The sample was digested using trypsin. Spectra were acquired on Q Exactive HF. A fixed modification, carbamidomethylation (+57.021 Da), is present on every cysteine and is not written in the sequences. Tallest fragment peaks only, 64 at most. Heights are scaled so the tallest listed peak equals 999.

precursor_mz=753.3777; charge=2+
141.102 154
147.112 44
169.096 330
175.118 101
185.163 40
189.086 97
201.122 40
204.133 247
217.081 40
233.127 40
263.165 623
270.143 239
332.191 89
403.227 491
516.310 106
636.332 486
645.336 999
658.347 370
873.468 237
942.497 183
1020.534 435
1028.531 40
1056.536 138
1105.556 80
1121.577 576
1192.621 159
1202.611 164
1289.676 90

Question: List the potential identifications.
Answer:
1) DTPATFDELIAQGK	99%

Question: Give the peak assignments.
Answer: 141.102: internal-PA-CO | 147.112: y1 | 169.096: internal-PA | 189.086: a2 | 204.133: y2 | 217.081: b2 | 270.143: internal-TPA | 332.191: y3 | 403.227: y4 | 516.310: y5 | 636.332: y12-H2O++ | 645.336: y12++ | 873.468: y8 | 1020.534: y9 | 1121.577: y10 | 1192.621: y11 | 1289.676: y12

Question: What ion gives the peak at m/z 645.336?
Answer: m/z: 645.336 | Ion: y12++ | Description: the last 12 residues (PATFDELIAQGK), charge 2+

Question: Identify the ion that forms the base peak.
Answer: Ion: y12++. m/z: 645.336. Corresponds to the last 12 residues (PATFDELIAQGK), charge 2+.